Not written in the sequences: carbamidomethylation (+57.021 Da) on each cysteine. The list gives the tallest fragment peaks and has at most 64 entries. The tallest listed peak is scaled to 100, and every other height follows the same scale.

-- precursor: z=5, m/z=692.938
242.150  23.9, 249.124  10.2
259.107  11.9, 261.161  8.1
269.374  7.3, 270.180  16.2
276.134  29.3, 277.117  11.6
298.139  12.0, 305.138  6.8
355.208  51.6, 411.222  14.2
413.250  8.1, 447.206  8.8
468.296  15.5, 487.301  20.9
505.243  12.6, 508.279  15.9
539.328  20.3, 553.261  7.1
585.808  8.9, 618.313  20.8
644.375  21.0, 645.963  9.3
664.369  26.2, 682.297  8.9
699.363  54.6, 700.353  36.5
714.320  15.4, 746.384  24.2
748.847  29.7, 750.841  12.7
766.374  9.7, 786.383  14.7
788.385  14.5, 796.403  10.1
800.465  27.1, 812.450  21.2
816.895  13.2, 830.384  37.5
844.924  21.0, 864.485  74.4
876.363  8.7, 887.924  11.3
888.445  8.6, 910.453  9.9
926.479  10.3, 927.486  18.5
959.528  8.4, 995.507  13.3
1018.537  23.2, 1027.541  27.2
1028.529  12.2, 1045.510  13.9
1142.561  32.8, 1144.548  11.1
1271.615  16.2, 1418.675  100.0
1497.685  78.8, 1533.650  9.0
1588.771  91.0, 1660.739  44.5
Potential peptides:
  FQSSAVM[Oxidation]ALQ[Deamidated]EASEAYLVGLFGDTNLCAIHAK selected as M+2	45%
  FQSSAVM[Oxidation]ALQEASEAYLVGLFGDTNLCAIHAK selected as M+3	25%
  FQ[Deamidated]SSAVM[Oxidation]ALQEASEAYLVGLFGDTNLCAIHAK selected as M+2	10%
  FQSSAVM[Oxidation]ALQEASEAYLVGLFGDTN[Deamidated]LCAIHAK selected as M+2	5%
The 1 Da shift has two readings: isotope or deamidation.
Source protein: Histone H3 (h3c13a, Q4QRF5); Species: Danio rerio
Annotation (first sequence):
b2-NH3 259.107
LVG internal 270.180
b2 276.134
y3 355.208
y4 468.296
y5 539.328
y6 699.363
y7 812.450
y8 926.479
y8 isotope 927.486
y9 1027.541
y10 1142.561

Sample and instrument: The sample was sourced from Danio rerio. Experimental condition: material: regenerating mandible tissue. The proteins underwent trypsin digestion. Acquisition instrument: Q Exactive HF. The software merged each recognised isotope cluster into one peak at charge 1.